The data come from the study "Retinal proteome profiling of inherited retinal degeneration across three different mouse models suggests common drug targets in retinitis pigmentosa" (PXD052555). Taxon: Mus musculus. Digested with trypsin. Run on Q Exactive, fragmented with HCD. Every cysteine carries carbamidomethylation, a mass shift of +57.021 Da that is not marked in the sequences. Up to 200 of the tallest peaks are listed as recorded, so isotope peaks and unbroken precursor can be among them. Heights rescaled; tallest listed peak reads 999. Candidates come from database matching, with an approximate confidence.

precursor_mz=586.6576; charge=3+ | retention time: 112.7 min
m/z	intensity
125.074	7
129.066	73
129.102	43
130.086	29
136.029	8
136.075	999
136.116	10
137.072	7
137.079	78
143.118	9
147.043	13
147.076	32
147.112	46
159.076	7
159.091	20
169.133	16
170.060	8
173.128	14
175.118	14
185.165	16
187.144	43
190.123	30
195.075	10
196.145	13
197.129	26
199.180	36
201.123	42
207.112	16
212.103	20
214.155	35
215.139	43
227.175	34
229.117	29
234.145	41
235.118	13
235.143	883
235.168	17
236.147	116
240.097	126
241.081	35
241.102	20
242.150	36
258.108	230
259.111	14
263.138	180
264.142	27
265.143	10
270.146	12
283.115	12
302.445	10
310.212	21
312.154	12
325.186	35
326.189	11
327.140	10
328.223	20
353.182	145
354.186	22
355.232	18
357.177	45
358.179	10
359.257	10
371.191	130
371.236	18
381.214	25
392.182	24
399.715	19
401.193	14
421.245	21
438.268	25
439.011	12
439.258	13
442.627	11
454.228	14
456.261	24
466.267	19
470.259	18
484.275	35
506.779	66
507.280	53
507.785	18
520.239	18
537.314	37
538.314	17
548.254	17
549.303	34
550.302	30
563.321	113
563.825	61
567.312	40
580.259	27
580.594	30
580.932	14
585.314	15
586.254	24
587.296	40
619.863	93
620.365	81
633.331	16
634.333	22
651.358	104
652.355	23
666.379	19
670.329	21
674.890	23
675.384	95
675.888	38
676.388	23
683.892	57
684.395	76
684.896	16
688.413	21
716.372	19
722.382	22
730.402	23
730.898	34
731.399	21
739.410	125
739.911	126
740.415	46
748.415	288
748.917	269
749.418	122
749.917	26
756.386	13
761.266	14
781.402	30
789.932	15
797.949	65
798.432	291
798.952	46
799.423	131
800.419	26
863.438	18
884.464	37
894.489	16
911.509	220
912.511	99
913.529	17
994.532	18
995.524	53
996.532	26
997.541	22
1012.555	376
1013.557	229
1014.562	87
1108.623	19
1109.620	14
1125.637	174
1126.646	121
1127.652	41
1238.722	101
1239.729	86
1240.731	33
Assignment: YVEQLLTLFNRFSK 99%
Modified residues: none; Molecular formula: C83H128N20O22; Precursor error: -0.1 ppm; Bonds covered: 13 of 13; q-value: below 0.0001; Source protein: Cullin-5 (Cul5, Q9D5V5); Protein's organism: Mus musculus
Assignments: 129.102 y1-H2O+; 130.086 y1-NH3+; 136.075 immonium Y; 137.079 immonium Y 13C; 147.112 y1+; 187.144 int. LT-CO; 197.129 int. LT-H2O; 199.180 int. LL-CO; 201.123 int. VE-CO; 214.155 int. QL-CO; 215.139 int. LT; 227.175 int. LL; 229.117 int. VE; 234.145 y2+; 235.143 a2+; 236.147 a2+ 13C; 240.097 int. EQ-H2O; 241.102 int. EQ-H2O 13C; 242.150 int. QL; 258.108 int. EQ; 259.111 int. EQ 13C; 263.138 b2+; 264.142 b2+ 13C; 265.143 b2+ 13C2; 310.212 int. LLT-H2O; 328.223 int. LLT; 353.182 int. EQL-H2O; 354.186 int. EQL-H2O 13C; 355.232 int. QLL; 357.177 int. VEQ; 358.179 int. VEQ 13C; 371.191 int. EQL; 381.214 y3+; 392.182 b3+; 399.715 y6++; 456.261 y7++; 470.259 int. VEQL; 484.275 int. EQLL; 506.779 y8++; 507.280 y8++ 13C; 507.785 y8++ 13C2; 520.239 b4+; 537.314 y4+; 538.314 y4+ 13C; 563.321 y9++; 563.825 y9++ 13C; 619.863 y10++; 620.365 y10++ 13C; 633.331 b5+; 634.333 y5-NH3+; 651.358 y5+; 674.890 y11-H2O++; 675.384 y11-NH3++; 675.888 y11-NH3++ 13C; 676.388 y11-NH3++ 13C2; 683.892 y11++; 684.395 y11++ 13C; 684.896 y11++ 13C2; 739.410 y12-H2O++; 739.911 y12-NH3++; 740.415 y12-NH3++ 13C; 748.415 y12++; 748.917 y12++ 13C; 749.418 y12++ 13C2; 749.917 y12++ 13C3; 781.402 y6-NH3+; 797.949 y13++; 798.432 y6+; 894.489 y7-NH3+; 911.509 y7+; 912.511 y7+ 13C; 994.532 y8-H2O+; 995.524 y8-NH3+; 996.532 y8-NH3+ 13C; 997.541 y8-NH3+ 13C2; 1012.555 y8+; 1013.557 y8+ 13C; 1014.562 y8+ 13C2; 1108.623 y9-NH3+; 1109.620 y9-NH3+ 13C; 1125.637 y9+; 1126.646 y9+ 13C; 1127.652 y9+ 13C2; 1238.722 y10+; 1239.729 y10+ 13C; 1240.731 y10+ 13C2